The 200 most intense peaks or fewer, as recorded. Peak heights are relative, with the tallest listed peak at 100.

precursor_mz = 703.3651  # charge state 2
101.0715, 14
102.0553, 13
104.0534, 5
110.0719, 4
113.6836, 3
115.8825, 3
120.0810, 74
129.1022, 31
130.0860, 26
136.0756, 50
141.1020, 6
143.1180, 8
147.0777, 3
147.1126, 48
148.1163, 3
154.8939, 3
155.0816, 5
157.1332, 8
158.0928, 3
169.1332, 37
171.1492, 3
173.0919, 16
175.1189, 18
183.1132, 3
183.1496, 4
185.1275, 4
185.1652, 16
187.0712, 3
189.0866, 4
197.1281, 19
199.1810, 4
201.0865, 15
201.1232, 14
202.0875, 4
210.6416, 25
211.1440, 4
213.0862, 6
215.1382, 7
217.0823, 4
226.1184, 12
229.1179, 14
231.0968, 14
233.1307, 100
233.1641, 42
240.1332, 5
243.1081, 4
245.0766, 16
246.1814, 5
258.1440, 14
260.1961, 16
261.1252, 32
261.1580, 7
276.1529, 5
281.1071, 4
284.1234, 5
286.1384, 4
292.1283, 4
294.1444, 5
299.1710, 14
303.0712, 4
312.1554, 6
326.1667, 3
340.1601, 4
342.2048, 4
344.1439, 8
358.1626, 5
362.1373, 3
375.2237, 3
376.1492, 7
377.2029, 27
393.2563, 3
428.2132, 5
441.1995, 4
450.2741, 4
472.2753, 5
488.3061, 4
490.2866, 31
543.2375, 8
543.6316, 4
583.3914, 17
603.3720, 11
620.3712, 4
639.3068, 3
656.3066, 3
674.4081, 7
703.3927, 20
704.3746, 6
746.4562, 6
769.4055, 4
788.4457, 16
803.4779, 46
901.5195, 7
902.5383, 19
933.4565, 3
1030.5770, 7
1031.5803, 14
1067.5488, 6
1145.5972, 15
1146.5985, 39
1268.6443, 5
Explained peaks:
y1 +K: 147.1126
y2 +E: 276.1529
y3 +T: 377.2029
y4 +L: 490.2866
y5 +I: 603.3720
y6 +A: 674.4081
y7 +N: 788.4457
y8 +L: 901.5195
y9 +E: 1030.5770
y10 +D: 1145.5972
b2 +M(+15.99)L: 261.1252
b3 +D: 376.1492
y1-18: 129.1022
y1-17: 130.0860
y2-18: 258.1440
y4-18: 472.2753
b2-64: 197.1281
b3-64: 312.1554
b4-64: 441.1995
a2: 233.1307
internal LNA: 299.1710
internal LDE: 358.1626
internal ELNA: 428.2132
imm. E: 102.0553
imm. M: 104.0534
y1 M+1: 148.1163
Best hit: M(+15.99)LDELNAILTEK [confident]
Modifications: oxidation on M1; Calculated monoisotopic mass: 1404.7170 Da; Precursor mass error: -1.0 ppm; Matched intensity: 37%; Bond coverage: 10 of 11

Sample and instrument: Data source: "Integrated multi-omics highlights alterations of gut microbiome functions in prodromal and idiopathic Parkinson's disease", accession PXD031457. Digestion protease: trypsin. MS/MS acquired on Q Exactive HF.